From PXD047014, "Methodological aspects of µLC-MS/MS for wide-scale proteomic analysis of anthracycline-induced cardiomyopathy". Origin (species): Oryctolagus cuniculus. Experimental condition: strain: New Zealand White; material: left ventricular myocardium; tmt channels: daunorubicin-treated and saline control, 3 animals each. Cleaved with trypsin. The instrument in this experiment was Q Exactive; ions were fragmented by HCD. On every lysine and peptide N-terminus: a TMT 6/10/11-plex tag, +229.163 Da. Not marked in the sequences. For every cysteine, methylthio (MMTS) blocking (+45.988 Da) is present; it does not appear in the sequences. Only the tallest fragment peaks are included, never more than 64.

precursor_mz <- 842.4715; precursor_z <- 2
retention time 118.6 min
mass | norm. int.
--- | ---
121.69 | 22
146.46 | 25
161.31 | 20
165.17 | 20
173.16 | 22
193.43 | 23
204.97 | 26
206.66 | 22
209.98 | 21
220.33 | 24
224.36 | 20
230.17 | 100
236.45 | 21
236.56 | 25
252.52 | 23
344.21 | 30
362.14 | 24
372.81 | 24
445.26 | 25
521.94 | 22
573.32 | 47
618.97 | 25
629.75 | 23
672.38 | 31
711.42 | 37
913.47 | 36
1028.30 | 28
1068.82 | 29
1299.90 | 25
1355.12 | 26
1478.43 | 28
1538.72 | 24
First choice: NTQVVSDTAYK
P(correct): 99%
Modifications: only the fixed ones; Bonds covered: 6 of 10; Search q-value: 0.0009; Taxon: Oryctolagus cuniculus
Assigned peaks: 230.17 cleaved tag | 573.32 b3 | 711.42 y4 | 913.47 y6 | 672.38 b4 | 344.21 b1 | 445.26 b2